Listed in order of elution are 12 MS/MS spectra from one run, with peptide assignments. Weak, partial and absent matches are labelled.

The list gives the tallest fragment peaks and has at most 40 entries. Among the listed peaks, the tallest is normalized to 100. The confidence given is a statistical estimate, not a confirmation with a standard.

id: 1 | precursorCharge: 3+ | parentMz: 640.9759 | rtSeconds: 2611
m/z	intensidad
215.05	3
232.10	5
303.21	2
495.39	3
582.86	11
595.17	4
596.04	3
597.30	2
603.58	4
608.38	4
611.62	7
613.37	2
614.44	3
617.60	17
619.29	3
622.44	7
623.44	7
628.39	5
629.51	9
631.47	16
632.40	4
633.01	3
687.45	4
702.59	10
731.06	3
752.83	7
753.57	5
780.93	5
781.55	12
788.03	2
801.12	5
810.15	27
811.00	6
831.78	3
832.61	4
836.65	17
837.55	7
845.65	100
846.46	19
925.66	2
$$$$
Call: AC[Carbamidomethyl]ANTITAEC[Propionamide]KPGDTIGK, probability 75% / none of these, probability 25%
Marked peaks: b2 at 232.10, b3 at 303.21, y9++ at 495.39, b6-H2O at 613.37, y17+++ or b11++ at 617.60, b6 at 631.47, b6 isotope at 632.40, y7 at 687.45, y13++ at 702.59, y15++ at 810.15, y16-H2O++ at 836.65, y16++ at 845.65, y17++ at 925.66

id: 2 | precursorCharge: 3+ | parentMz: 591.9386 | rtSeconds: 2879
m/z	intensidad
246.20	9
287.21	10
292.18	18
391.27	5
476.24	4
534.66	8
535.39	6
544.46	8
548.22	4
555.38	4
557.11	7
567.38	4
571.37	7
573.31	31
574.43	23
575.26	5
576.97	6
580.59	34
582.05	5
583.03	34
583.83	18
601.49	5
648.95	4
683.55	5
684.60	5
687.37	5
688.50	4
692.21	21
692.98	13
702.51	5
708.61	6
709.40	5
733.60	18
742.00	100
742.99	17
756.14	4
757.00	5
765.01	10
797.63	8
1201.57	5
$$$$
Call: YQVSIHETENPN[Deamidated]DAR, probability 95%
Source protein: Sodium/potassium-transporting ATPase alpha chain (B3F730)
Marked peaks: y2 at 246.20, y5++ at 287.21, b2 at 292.18, b3 at 391.27, y4 at 476.24, b9-H2O++ at 535.39, b9++ at 544.46, y5-H2O at 555.38, y5 at 573.31, b10++ at 601.49, y11++ at 648.95, y6 at 687.37, y12++ at 692.21, y13++ at 742.00, b13++ at 765.01, b10 at 1201.57

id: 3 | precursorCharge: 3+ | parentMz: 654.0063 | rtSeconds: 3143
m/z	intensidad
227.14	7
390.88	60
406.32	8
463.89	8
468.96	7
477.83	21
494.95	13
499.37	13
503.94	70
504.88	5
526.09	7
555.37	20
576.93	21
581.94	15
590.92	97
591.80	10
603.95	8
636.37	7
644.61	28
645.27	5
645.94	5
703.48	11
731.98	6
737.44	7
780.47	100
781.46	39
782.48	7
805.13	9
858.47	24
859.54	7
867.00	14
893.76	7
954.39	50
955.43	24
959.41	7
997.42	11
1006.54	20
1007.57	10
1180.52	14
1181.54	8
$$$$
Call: LSQHVTAGC[Carbamidomethyl]PEPQGPILR, probability 90%
Source protein: 4-aminobutyrate aminotransferase, mitochondrial (A0A8W8M0I2)
Marked peaks: y7++ at 390.88, b9++ at 477.83, y9-H2O++ at 494.95, y9++ at 503.94, y5 at 555.37, b11++ at 590.92, b13++ at 703.48, b14++ at 731.98, b7 at 737.44, y7 at 780.47, y7 isotope at 781.46, b17++ at 893.76, b9 at 954.39, b9 isotope at 955.43, y9 at 1006.54, y9 isotope at 1007.57, b11 at 1180.52, b11 isotope at 1181.54

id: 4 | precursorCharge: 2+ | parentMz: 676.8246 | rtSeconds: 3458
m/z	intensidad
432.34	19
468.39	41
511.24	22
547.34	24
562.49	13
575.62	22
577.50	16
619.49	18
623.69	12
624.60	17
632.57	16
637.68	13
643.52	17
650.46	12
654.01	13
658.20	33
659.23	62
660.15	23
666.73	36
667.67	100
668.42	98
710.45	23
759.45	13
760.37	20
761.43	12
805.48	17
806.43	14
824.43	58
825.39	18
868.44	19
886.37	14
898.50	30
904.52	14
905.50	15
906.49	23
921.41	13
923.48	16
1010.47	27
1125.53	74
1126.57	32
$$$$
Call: NIDSVNYN[Deamidated]GVTR, probability 99%
Marked peaks: y4 at 432.34, b5-H2O at 511.24, y5 at 547.34, precursor-H2O++ at 667.67, y6 at 710.45, y7 at 824.43, y7 isotope at 825.39, b8-NH3 at 904.52, y8-H2O at 905.50, y8-NH3 at 906.49, b8 at 921.41, y8 at 923.48, y9 at 1010.47, y10 at 1125.53, y10 isotope at 1126.57

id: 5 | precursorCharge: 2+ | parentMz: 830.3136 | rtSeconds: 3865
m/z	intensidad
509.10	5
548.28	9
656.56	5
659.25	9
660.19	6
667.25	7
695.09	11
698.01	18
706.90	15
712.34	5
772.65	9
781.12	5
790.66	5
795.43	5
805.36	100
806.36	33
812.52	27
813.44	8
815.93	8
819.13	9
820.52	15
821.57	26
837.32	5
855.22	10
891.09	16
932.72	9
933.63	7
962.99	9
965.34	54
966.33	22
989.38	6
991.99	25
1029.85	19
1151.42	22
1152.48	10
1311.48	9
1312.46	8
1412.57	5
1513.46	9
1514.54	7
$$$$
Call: C[Propionamide]SSC[Carbamidomethyl]WC[Carbamidomethyl]PC[Carbamidomethyl]C[Carbamidomethyl]LQK, probability 70% / none of these, probability 30%
Marked peaks: b4 at 509.10, y4 at 548.28, a5 at 667.25, b5 at 695.09, y6 at 805.36, y6 isotope at 806.36, precursor-H2O++ at 821.57, b6-H2O at 837.32, b6 at 855.22, y7 at 965.34, y7 isotope at 966.33, y8 at 1151.42, y8 isotope at 1152.48, y9 at 1311.48, y9 isotope at 1312.46, b11 at 1513.46, b11 isotope at 1514.54

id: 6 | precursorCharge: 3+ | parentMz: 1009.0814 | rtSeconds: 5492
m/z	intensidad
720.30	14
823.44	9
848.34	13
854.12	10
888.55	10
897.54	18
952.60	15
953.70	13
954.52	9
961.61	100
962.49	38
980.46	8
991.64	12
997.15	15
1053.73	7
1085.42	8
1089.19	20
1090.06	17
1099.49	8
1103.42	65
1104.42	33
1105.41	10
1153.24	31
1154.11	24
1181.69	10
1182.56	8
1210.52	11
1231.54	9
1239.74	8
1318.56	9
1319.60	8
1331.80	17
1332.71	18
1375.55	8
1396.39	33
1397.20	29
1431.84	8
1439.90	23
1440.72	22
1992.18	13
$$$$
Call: FRDMLC[Carbamidomethyl]EFC[Carbamidomethyl]DSSSASKPSAGAGGGGEESQ with an M+1 precursor, probability 65% / none of these, probability 35%
Marked peaks: y8 at 720.30, b6 at 823.44, y10 at 848.34, b14++ at 854.12, b15-H2O++ at 888.55, b15++ at 897.54, b7 or b16-H2O++ at 952.60, b16++ at 961.61, b18++ at 1053.73, y13-H2O at 1085.42, b19++ at 1089.19, b8 at 1099.49, y13 at 1103.42, y13 isotope at 1104.42, b21++ at 1153.24, y24++ or b22++ at 1181.69, y14 at 1231.54, y15 at 1318.56, y15 isotope at 1319.60, b26++ at 1331.80, b27++ at 1396.39, b28++ at 1439.90

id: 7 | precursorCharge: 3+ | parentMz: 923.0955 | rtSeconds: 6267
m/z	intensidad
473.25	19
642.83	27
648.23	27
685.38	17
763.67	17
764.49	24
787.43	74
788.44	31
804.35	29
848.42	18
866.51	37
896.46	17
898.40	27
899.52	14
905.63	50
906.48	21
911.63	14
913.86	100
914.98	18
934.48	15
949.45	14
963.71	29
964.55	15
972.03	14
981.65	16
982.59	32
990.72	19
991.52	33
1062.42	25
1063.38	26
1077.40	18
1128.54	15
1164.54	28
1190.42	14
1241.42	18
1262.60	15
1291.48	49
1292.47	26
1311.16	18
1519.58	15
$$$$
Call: AYHEQLTVADITN[Deamidated]SC[Carbamidomethyl]FEPANQMVK, probability 55% / none of these, probability 45%
Marked peaks: y13++ or b14-H2O++ at 763.67, y7 at 787.43, y7 isotope at 788.44, y8-H2O at 898.40, y8-H2O isotope at 899.52, y16++ at 913.86, b17++ at 990.72, y9 at 1063.38, b10 at 1128.54, b11 at 1241.42, b23++ at 1311.16

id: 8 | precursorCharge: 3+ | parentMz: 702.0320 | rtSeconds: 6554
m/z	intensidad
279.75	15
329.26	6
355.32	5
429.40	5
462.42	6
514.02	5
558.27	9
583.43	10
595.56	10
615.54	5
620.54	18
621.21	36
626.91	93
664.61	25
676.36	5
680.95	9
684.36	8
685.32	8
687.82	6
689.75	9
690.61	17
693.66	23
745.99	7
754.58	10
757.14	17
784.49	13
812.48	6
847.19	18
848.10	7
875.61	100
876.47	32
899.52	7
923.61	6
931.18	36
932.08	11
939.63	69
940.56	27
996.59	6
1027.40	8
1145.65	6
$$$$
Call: ILQGWQN[Deamidated]VLESYNTKPGR, probability 40% / ILQGWQNVLESYN[Deamidated]TKPGR, probability 35% / ILQGWQ[Deamidated]NVLESYNTKPGR, probability 10% / none of these, probability 15%
Localization is not certain.
Marked peaks (best match): y5++ at 279.75, y3 at 329.26, b3 at 355.32, y5 at 558.27, y16+++ at 626.91, y17+++ at 664.61, y12-H2O++ at 680.95, y12++ at 689.75, y14++ at 847.19, y15++ at 875.61, b8-NH3 at 923.61, y16++ at 939.63

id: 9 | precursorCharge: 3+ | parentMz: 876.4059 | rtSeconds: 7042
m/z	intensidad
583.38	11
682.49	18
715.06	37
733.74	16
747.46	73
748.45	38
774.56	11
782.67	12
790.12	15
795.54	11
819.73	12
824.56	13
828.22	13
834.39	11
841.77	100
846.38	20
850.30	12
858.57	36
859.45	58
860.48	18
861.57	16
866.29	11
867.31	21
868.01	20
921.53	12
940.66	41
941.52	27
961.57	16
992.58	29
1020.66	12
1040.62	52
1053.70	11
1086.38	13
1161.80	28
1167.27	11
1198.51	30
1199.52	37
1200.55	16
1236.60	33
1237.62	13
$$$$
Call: VYC[Carbamidomethyl]ENQC[Carbamidomethyl]MLPIGLSDVPGEAM[Oxidation]VK with an M+1 precursor, probability 40% / VYC[Carbamidomethyl]EN[Deamidated]QC[Carbamidomethyl]MLPIGLSDVPGEAM[Oxidation]VK, probability 15% / none of these, probability 45%
The extra dalton could be deamidation or an isotope peak.
Marked peaks (best match): y14++ at 715.06, y7 at 747.46, y7 isotope at 748.45, b13++ at 790.12, b14-H2O++ at 824.56, y8 at 846.38, b16++ at 940.66, y9 at 961.57, y11 at 1161.80, b9 at 1198.51

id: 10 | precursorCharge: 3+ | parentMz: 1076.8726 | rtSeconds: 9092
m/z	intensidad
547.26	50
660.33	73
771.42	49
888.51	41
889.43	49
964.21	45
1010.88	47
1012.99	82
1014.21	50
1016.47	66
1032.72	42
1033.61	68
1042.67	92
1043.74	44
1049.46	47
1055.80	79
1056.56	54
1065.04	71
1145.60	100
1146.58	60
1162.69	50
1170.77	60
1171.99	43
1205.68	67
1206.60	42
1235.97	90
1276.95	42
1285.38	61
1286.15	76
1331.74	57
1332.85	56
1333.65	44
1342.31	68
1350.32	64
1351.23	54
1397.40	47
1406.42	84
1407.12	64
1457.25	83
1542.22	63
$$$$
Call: TDTVLPIH[Carbamidomethyl]AEAPAFTEM[Oxidation]SVEQEVLETGIK, probability 25% / TDTVLPIHAE[Carbamidomethyl]APAFTEM[Oxidation]SVEQEVLETGIK, probability 10% / none of these, probability 65%
Localization is not certain.
Marked peaks (best match): y5 at 547.26, y6 at 660.33, y8 at 888.51, y17++ at 964.21, y18++ at 1012.99, y9 at 1016.47, b19++ at 1042.67, y10 at 1145.60, y10 isotope at 1146.58, b11 at 1205.68, b11 isotope at 1206.60, b23++ at 1285.38, y12 at 1331.74, y12 isotope at 1332.85, y24++ at 1350.32, b25++ at 1406.42, y25++ at 1407.12, b28++ at 1542.22

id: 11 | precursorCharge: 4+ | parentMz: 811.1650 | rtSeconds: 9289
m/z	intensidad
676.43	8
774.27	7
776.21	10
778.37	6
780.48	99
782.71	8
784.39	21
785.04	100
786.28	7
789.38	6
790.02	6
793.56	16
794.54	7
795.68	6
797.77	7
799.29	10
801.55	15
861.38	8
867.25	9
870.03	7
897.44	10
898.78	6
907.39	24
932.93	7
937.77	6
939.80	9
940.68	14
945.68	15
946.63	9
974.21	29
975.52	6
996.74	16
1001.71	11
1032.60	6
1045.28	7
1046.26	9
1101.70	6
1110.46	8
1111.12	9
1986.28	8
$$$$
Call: NNYNLGAGGDYVLPTMTPGREYGSSIRPLK with an M+1 precursor, probability 50% / none of these, probability 50%
Marked peaks: b6 at 676.43, b9 at 861.38, y16++ at 897.44, b18++ at 939.80, y17++ at 945.68, b20++ at 1046.26, b21++ at 1111.12

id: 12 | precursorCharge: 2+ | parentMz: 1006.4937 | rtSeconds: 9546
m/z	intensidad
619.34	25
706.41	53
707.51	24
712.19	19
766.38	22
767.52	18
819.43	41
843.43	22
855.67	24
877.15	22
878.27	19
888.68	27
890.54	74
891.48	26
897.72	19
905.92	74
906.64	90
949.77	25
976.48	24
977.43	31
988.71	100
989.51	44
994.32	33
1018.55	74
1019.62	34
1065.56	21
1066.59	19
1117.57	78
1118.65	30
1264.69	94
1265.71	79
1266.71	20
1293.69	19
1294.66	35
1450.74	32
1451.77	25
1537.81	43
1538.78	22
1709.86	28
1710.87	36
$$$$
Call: NSTN[Deamidated]GSWFVQALSEVLMK, probability 85% / none of these, probability 15%
Marked peaks: y5 at 619.34, y6 at 706.41, y6 isotope at 707.51, y7 at 819.43, y15++ at 855.67, y8 at 890.54, y8 isotope at 891.48, y16++ at 905.92, y17++ at 949.77, b9-H2O at 976.48, b9-NH3 at 977.43, b9 at 994.32, y9 at 1018.55, y9 isotope at 1019.62, y10 at 1117.57, y10 isotope at 1118.65, y11 at 1264.69, y11 isotope at 1265.71, y12 at 1450.74, y12 isotope at 1451.77, y13 at 1537.81, y13 isotope at 1538.78, y15 at 1709.86, y15 isotope at 1710.87

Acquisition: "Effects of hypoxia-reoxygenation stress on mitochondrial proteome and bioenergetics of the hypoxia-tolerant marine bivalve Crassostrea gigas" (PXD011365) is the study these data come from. Species: Magallana gigas. Protease used: trypsin. How were the ions fragmented? By CID. Fragment m/z values are accurate only to about 0.5.